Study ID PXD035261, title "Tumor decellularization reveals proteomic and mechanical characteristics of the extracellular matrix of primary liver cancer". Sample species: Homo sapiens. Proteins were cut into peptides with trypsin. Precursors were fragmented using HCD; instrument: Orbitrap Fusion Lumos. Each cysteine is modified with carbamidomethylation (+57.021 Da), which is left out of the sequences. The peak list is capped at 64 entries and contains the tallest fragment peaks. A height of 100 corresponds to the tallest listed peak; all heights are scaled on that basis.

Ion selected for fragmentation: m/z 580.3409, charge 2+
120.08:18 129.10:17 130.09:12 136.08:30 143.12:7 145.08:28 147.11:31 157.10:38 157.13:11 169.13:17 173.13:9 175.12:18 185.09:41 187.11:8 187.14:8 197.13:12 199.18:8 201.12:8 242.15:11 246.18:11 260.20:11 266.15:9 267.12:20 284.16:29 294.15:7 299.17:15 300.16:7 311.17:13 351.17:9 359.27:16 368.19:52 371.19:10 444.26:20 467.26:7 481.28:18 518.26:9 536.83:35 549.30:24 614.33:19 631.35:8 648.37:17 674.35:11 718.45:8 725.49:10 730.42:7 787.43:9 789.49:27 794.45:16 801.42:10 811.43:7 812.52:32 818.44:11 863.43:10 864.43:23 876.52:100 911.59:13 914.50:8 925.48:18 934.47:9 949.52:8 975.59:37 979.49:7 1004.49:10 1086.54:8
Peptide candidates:
1) SPVSAM(ox)LVLVK (confidence 0.99)
Modified residues: oxidation on M6 | Formula: C52H94N12O15S | Precursor mass error: -0.8 ppm | Matched intensity: 45% | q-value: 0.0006 | Specificity: one end was not made by the enzyme
Labelled peaks:
m/z 876.52: y8
m/z 185.09: b2
m/z 157.10: a2
m/z 975.59: y9
m/z 536.83: y10(2+)
m/z 812.52: y8-64
m/z 147.11: y1
m/z 284.16: b3
m/z 789.49: y7
m/z 129.10: y1-18
m/z 359.27: y3
m/z 911.59: y9-64
m/z 130.09: y1-17
m/z 246.18: y2
m/z 801.42: b8
m/z 725.49: y7-64
m/z 371.19: b4
m/z 266.15: b3-18
m/z 718.45: y6
m/z 914.50: b9